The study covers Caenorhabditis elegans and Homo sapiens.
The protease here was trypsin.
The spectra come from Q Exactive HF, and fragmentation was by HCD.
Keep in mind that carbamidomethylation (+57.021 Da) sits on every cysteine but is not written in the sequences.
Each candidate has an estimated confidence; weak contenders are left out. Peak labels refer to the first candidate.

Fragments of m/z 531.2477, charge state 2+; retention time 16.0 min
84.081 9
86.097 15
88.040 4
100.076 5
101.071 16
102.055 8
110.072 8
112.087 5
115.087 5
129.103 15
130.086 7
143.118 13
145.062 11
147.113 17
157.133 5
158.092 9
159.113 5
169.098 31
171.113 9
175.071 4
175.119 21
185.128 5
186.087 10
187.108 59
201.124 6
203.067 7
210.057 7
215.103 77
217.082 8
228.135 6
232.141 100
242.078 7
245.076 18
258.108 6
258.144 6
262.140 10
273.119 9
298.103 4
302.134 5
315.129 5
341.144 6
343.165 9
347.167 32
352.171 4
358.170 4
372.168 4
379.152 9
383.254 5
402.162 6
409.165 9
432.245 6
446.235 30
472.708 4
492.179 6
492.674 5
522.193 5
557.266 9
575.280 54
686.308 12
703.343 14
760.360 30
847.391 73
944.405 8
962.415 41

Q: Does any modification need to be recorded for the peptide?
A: None to report.

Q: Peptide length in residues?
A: Length: 10 residues.

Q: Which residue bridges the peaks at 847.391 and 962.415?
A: The observed gap, 115.024, agrees with the residue mass of aspartate (D), 115.027.

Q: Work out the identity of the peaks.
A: y1+ +R (175.119) | y2+ +G (232.141) | y3+ +D (347.167) | y4+ +V (446.235) | y5+ +E (575.280) | y6+ +Q (703.343) | y6++ (352.171) | y7+ +G (760.360) | y8+ +S (847.391) | y9+ +D (962.415) | b2+ +VD (215.103) | b3+ +S (302.134) | y1-NH3+ (158.092) | y5-H2O+ (557.266) | y6-NH3+ (686.308) | y6-H2O++ (343.165) | y7-NH3++ (372.168) | y9-H2O+ (944.405) | y9-H2O++ (472.708) | b4-H2O+ (341.144) | a2+ (187.108) | int(SG) (145.062) | int(DS-CO) (175.071) | int(GQ) (186.087) | int(DS) (203.067) | int(QE) (258.108) | int(SGQ) (273.119) | int(GQE) (315.129) | int(SGQE) (402.162) | immonium D (88.040) | immonium Q (101.071) | immonium E (102.055) | immonium R-NH3 (112.087)

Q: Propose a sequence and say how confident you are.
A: VDSGQEVDGR
Conf.: 0.99
Other possibilities: -

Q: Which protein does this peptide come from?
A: MICOS complex subunit MIC60-1 (immt-1, Q22505, Caenorhabditis elegans), residues 227 to 236.

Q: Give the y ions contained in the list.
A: y1, y2, y3, y4, y5, y6, y7, y8 and y9.

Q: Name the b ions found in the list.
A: b2 and b3.

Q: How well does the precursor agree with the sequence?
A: We calculate m/z 531.2465, so the error is +2.2 ppm.